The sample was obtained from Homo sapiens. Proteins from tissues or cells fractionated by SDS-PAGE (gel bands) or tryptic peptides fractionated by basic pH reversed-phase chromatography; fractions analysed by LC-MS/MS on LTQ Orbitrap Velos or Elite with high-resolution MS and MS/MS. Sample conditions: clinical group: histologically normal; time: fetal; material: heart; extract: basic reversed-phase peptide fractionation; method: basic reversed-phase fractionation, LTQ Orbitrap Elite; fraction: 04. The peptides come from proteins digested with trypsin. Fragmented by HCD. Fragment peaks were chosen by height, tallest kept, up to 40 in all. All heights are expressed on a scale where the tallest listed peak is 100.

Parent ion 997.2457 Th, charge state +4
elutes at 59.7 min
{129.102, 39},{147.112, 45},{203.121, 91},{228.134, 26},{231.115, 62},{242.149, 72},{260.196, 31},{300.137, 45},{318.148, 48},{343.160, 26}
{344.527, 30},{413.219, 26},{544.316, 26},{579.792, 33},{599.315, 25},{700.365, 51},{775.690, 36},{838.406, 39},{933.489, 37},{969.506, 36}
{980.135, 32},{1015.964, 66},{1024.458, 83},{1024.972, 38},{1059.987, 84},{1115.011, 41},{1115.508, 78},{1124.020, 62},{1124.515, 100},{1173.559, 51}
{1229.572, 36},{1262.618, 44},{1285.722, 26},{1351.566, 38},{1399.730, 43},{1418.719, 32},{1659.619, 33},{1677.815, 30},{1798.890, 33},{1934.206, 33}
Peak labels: 129.102 [y(1)-18], 147.112 [y(1)], 203.121 [a(2)], 228.134 [QV internal], 231.115 [b(2)], 242.149 [LQ internal], 260.196 [y(2)], 300.137 [b(3)-18], 318.148 [b(3)], 343.160 [NDL internal], 413.219 [b(4)-18], 544.316 [b(5)], 579.792 [b(10)^2], 700.365 [b(12)^2], 838.406 [y(14)^2], 933.489 [y(7)], 1015.964 [y(17)-17^2], 1024.458 [y(17)^2], 1059.987 [y(18)^2], 1115.011 [y(19)-18^2], 1115.508 [y(19)-17^2], 1124.020 [y(19)^2], 1124.515 [y(19)^2 13C], 1173.559 [y(20)^2], 1262.618 [y(10)], 1399.730 [b(12)]
Assignment: MVSLLQEKNDLQLQVQAEQDNLADAEERC(+57.02)DQ(+0.98)LIK
Confidence: moderate, 75%
Close rivals: MVSLLQEKNDLQLQVQAEQDN(+0.98)LADAEERC(+57.02)DQLIK, very low, 10%
Localization is not certain.
Protein match: Myosin-7 (MYH7, P12883)
Residues: 877-910